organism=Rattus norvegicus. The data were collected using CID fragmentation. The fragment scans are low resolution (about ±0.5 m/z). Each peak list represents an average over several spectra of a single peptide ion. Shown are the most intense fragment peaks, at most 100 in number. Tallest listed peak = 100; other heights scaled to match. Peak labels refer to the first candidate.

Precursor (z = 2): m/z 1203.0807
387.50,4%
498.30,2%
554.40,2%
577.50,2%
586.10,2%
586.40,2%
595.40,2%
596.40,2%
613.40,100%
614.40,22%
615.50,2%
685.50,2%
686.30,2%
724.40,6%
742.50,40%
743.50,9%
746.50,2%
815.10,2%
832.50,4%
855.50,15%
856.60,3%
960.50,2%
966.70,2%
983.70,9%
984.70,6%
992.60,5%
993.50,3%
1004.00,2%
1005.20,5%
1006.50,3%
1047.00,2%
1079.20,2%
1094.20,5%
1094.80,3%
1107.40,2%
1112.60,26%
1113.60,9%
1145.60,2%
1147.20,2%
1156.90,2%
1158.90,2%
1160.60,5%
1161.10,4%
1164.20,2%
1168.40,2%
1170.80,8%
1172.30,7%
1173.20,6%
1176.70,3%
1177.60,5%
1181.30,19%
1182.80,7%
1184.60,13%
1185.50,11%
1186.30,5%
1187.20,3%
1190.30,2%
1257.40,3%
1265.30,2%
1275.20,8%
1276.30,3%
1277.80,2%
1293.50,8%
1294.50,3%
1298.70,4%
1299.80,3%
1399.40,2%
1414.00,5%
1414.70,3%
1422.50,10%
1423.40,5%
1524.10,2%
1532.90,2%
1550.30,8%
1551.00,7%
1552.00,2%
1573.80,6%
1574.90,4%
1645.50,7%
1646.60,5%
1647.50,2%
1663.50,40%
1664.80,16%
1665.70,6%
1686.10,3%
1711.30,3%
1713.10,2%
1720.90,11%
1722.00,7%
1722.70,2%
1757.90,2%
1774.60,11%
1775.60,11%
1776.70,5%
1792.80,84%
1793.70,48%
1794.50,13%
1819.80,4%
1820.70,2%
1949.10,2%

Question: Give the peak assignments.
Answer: 613.40 y5, 1792.80 b15, 1793.70 b15 M+1, 742.50 y6, 1663.50 b14, 1112.60 y9, 614.40 y5 M+1, 855.50 y7, 1720.90 y14, 1774.60 b15-H2O, 1775.60 b15-H2O M+1, 1422.50 b12, 983.70 y8, 1113.60 y9 M+1, 743.50 y6 M+1, 1293.50 b11, 1722.00 y14 M+1, 1573.80 y13, 984.70 y8 M+1, 724.40 y6-H2O, 992.60 b8, 1423.40 b12 M+1, 1298.70 y11, 832.50 b7, 1574.90 y13 M+1, 1819.80 y15, 1299.80 y11 M+1, 856.60 y7 M+1, 993.50 b8 M+1, 1294.50 b11 M+1, 498.30 y4-H2O, 586.40 b5, 595.40 y5-H2O, 1820.70 y15 M+1

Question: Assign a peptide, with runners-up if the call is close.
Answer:
1) DLDLEVFC[Carbamidomethyl]DSVEQLEPELVR, 99%